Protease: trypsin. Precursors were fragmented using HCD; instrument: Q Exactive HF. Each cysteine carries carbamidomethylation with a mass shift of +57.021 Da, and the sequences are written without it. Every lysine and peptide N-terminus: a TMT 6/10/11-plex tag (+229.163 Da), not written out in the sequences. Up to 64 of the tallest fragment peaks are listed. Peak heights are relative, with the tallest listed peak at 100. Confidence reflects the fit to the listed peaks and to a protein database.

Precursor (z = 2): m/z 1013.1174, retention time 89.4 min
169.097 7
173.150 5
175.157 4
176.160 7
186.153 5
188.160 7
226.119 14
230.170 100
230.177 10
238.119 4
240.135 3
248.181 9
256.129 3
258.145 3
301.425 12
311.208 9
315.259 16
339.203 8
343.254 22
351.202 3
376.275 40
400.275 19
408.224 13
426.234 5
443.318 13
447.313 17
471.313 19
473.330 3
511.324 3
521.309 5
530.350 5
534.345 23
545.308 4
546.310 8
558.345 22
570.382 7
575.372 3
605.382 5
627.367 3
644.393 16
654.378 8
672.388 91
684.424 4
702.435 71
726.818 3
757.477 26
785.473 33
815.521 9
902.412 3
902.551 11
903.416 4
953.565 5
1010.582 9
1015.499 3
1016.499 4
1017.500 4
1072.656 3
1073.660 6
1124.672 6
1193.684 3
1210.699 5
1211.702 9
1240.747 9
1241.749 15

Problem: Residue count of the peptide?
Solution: It contains 17 residues.

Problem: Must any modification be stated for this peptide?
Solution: No reportable modification.

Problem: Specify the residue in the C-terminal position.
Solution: Lysine, i.e. K.

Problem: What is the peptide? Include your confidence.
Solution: LGASNLPAGISLPASAK (prob. 90%)

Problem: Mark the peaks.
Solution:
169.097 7 internal-PA
173.150 5 n/a
175.157 4 n/a
176.160 7 n/a
186.153 5 n/a
188.160 7 n/a
226.119 14 internal-PAG
230.170 100 whole tag
230.177 10 n/a
238.119 4 internal-PAS-H2O
240.135 3 internal-GIS-H2O
248.181 9 n/a
256.129 3 internal-PAS
258.145 3 internal-GIS
301.425 12 n/a
311.208 9 n/a
315.259 16 a1
339.203 8 internal-LPAG
343.254 22 b1
351.202 3 n/a
376.275 40 y1
400.275 19 b2
408.224 13 n/a
426.234 5 internal-PAGIS
443.318 13 a3
447.313 17 y2
471.313 19 b3
473.330 3 n/a
511.324 3 n/a
521.309 5 n/a
530.350 5 a4
534.345 23 y3
545.308 4 n/a
546.310 8 n/a
558.345 22 b4
570.382 7 n/a
575.372 3 n/a
605.382 5 y4
627.367 3 n/a
644.393 16 a5
654.378 8 b5-H2O
672.388 91 b5
684.424 4 y5-H2O
702.435 71 y5
726.818 3 n/a
757.477 26 a6
785.473 33 b6
815.521 9 y6
902.412 3 n/a
902.551 11 y7
903.416 4 n/a
953.565 5 b8
1010.582 9 b9
1015.499 3 n/a
1016.499 4 n/a
1017.500 4 n/a
1072.656 3 y9
1073.660 6 n/a
1124.672 6 n/a
1193.684 3 n/a
1210.699 5 b11
1211.702 9 n/a
1240.747 9 y11
1241.749 15 n/a

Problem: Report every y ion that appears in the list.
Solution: y1, y2, y3, y4, y5, y6, y7, y9 and y11.

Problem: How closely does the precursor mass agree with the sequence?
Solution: The computed m/z is 1013.1091; the error is therefore +8.2 ppm.